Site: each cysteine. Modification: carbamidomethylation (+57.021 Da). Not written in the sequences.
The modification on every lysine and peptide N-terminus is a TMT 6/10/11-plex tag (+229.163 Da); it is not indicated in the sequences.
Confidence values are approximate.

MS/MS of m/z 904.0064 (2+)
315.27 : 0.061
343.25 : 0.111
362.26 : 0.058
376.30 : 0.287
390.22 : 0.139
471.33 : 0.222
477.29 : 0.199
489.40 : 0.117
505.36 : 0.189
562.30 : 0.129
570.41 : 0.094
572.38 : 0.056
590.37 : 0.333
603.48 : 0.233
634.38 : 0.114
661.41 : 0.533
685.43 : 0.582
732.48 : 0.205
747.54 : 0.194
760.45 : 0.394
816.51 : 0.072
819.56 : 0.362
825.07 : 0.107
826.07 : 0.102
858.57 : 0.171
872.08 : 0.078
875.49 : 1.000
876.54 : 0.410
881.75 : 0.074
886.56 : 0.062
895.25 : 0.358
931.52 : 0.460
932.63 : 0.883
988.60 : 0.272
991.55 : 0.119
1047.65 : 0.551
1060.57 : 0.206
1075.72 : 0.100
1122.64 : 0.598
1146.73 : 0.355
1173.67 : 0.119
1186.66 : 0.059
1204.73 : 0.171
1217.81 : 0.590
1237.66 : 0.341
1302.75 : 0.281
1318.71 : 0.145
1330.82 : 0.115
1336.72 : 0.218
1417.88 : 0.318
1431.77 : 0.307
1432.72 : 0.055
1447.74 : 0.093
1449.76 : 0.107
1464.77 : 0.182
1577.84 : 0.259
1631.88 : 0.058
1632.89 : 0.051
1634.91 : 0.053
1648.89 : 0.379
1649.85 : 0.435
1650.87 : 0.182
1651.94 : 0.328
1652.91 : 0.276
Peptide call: CSIAVDISENLK
Certainty: confident
PTMs: only the fixed ones
Molecular formula: C72[13C]8H137N17[15N]2O25S
Intensity explained: 57%
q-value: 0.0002
Species: Homo sapiens
Stretches of unproven order: none
Assignments:
y1 376.30
y2 489.40
y3 603.48
y4 732.48
y5 819.56
y6 932.63
y7 1047.65
y8 1146.73
y9 1217.81
y10 1330.82
y11 1417.88
b1 390.22
b2 477.29
b3 590.37
b4 661.41
b5 760.45
b6 875.49
b7 988.60
b8 1075.72
b9 1204.73
b10 1318.71
b11 1431.77
y2-H2O 471.33
b3-H2O 572.38
b9-H2O 1186.66
a1 362.26
a3 562.30
parent-H2O++ 895.25
b6 M+1 876.54
b11 M+1 1432.72

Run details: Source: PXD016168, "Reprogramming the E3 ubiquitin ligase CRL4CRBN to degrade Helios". Organism of origin: Homo sapiens. Sample conditions: run type: fraction series; strain: Jurkat; material: cells; health: T-cell acute lymphoblastic leukemia cell line; time: 4 hours; tmt channels: vehicle (DMSO) x3, ALV1 1 µM, ALV2 1 µM; fraction: 22. Proteolysis: trypsin. MS instrument: Orbitrap Fusion Lumos | fragmentation: CID. MS2 resolution: low (0.5 m/z tolerance).